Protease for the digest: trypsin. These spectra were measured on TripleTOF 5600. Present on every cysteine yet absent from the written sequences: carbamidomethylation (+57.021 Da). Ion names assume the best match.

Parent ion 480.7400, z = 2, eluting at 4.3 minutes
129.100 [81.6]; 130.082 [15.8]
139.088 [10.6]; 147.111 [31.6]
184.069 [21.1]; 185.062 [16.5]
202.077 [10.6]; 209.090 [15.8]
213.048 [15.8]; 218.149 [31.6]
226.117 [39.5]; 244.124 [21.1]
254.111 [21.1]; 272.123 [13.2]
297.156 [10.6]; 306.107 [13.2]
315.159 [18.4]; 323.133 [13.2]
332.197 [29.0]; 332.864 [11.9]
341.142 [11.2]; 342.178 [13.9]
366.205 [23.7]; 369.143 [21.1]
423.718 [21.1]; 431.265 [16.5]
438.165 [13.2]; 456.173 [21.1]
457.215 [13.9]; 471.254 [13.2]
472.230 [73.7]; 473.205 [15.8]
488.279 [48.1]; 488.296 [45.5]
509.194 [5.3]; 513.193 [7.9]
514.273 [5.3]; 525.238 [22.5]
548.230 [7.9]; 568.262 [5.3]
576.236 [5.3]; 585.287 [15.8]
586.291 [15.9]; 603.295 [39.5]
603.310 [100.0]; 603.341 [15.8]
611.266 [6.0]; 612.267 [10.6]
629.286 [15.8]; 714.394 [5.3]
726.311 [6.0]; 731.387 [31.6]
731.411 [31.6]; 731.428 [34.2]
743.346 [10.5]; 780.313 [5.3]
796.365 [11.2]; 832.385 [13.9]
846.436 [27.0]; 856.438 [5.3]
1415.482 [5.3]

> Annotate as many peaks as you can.
| m/z | ion |
|---|---|
| 147.111 | y1 |
| 218.149 | y2 |
| 332.197 | y3 |
| 431.265 | y4 |
| 488.279 | y5 |
| 603.310 | y6 |
| 731.411 | y7 |
| 366.205 | y7^2+ |
| 846.436 | y8 |
| 423.718 | y8^2+ |
| 473.205 | b4 |
| 629.286 | b6 |
| 743.346 | b7 |
| 471.254 | y5-NH3 |
| 586.291 | y6-NH3 |
| 213.048 | b2-NH3 |
| 341.142 | b3-NH3 |
| 456.173 | b4-NH3 |
| 513.193 | b5-NH3 |
| 611.266 | b6-H2O |
| 612.267 | b6-NH3 |
| 726.311 | b7-NH3 |
| 796.365 | b8-H2O |
| 472.230 | precursor-NH3^2+ |
| 272.123 | internal DGV |
| 342.178 | internal GVNA |

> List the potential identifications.
1. NDKDGVNAK, 99%

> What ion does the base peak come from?
The ion y6 gives the peak at m/z 603.310; it corresponds to the last 6 residues (DGVNAK), charge 1+.